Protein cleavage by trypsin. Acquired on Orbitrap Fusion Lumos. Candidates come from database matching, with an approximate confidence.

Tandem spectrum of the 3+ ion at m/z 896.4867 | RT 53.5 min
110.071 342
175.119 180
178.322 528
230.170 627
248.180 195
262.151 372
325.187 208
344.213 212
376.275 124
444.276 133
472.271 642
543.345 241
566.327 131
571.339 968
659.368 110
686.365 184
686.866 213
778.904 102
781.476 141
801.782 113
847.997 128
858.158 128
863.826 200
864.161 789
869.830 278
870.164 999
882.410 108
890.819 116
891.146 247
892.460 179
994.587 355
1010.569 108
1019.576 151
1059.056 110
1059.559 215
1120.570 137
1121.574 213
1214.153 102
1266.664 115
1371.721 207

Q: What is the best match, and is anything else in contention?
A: (+229.16)-NQVPINVHANPGK(+229.16)Y(+79.97)IIESR
ID confidence: almost certain, 99%
Competing matches: -

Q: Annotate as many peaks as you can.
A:
571.339  b3
472.271  b2
230.170  cleaved tag
262.151  y2
994.587  b7
110.071  immonium H
543.345  a3
1059.559  y16^2 M+1
686.866  y9^2 M+1
344.213  b1
325.187  int QVP
1371.721  y9
863.826  precursor-98^3
686.365  y9^2
175.119  y1
781.476  b5
444.276  a2
566.327  b8^2
1059.056  y16^2
778.904  y11^2

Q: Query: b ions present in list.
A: b1, b2, b3, b5, b7 and b8.